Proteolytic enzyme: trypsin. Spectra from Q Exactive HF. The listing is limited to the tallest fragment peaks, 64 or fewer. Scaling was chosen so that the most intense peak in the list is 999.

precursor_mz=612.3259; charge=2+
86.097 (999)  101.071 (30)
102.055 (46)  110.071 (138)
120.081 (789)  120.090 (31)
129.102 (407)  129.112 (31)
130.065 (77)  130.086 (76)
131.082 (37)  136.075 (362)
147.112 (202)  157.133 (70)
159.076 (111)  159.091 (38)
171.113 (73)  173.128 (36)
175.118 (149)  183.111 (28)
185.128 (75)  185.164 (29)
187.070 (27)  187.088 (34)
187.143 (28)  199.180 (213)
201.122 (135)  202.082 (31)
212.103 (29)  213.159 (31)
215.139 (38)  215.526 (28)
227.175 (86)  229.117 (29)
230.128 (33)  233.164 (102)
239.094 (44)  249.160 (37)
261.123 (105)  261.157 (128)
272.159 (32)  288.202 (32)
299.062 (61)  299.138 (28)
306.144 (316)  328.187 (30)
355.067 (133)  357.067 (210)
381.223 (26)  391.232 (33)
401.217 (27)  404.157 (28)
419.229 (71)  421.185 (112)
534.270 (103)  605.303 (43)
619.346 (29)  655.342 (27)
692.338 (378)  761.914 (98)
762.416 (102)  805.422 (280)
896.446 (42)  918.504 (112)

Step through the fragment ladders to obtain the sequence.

The precursor at m/z 612.3259, charge 2+, has a neutral mass of 1222.637 Da.

For the y series, read from the C-terminus and start from water plus a proton (19.018):
y1 147.112: +128.094 = K
y2 261.157: +114.045 = N
y3 421.185: +160.028 = C(+57.02)
y4 534.270: +113.085 = L/I
y5 605.303: +71.033 = A
y6 692.338: +87.035 = S
y7 805.422: +113.084 = L/I
y8 918.504: +113.082 = L/I
From the end of the y ladder to the whole peptide (MH+): 305.14 = a stretch of undetermined residues

b series read N-terminus first; origin at a proton (1.007):
b2 159.076: +158.069 = possibly A + S, or G + T
b3 306.144: +147.068 = F
b4 419.229: +113.085 = L/I
b6 619.346: +200.117 = possibly L/I + S, or T + V

Partial sequence: {158.069}FLLSALC[Carbamidomethyl]NK. Leu and Ile weigh the same, so both are written L.

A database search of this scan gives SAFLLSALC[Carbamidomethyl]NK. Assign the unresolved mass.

158.069 = SA (calculated 158.069)
The whole peptide comes to 1222.638 Da, against 1222.637 measured.

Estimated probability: 99%
Fragment matches: 86.097 imm L/I, 120.081 imm F, 129.102 y1-H2O, 130.086 y1-NH3, 131.082 a2, 147.112 y1, 157.133 int(AL-CO), 159.076 b2, 173.128 int(LS-CO), 183.111 int(LS-H2O), 185.128 int(AL), 199.180 int(LL-CO), 201.122 int(LS), 227.175 int(LL), 261.157 y2, 272.159 int(LSA), 306.144 b3, 391.232 a4, 401.217 b4-H2O, 404.157 y3-NH3, 419.229 b4, 421.185 y3, 534.270 y4, 605.303 y5, 619.346 b6, 692.338 y6, 805.422 y7, 918.504 y8